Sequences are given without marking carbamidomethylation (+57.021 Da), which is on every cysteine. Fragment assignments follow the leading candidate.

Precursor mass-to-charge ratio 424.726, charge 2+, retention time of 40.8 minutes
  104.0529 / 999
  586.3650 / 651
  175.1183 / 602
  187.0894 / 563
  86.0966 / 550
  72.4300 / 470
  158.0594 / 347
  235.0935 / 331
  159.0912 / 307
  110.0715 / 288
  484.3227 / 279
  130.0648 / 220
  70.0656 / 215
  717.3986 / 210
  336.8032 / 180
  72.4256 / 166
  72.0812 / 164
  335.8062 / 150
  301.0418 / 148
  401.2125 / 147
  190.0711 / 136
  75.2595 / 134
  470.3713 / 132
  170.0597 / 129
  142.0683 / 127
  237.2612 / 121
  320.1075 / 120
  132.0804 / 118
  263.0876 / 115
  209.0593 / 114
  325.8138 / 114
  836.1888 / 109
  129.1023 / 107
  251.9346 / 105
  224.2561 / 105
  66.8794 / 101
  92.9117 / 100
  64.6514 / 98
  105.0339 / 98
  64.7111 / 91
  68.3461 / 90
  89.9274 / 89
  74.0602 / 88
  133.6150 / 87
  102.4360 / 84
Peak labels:
175.12	y1
586.37	y5
717.40	y6
263.09	b2
320.11	b3
235.09	a2
86.10	immonium L/I
104.05	immonium M
Sequence: MMGLLQR 95%
PTMs: none; Monoisotopic mass: 847.4408 Da; Intensity explained: 37%; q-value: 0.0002; Protein: Uncharacterized protein (NITMOv2_1328, A0A0K2G9V9); Residues: 1-7; Species: Nitrospira moscoviensis

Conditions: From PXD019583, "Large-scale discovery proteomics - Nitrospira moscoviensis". The origin of the sample is Nitrospira moscoviensis. Sample conditions: run type: fraction series; strain: M-1; genome: NZ_CP011801.1; material: cells; medium: NOB mineral salts medium with nitrite; setting: membrane bioreactor, steady state; extract: soluble protein fraction, high pH reversed-phase fractionated; fraction: high pH fraction 7. The enzyme used for digestion was trypsin. Data were collected on Q Exactive.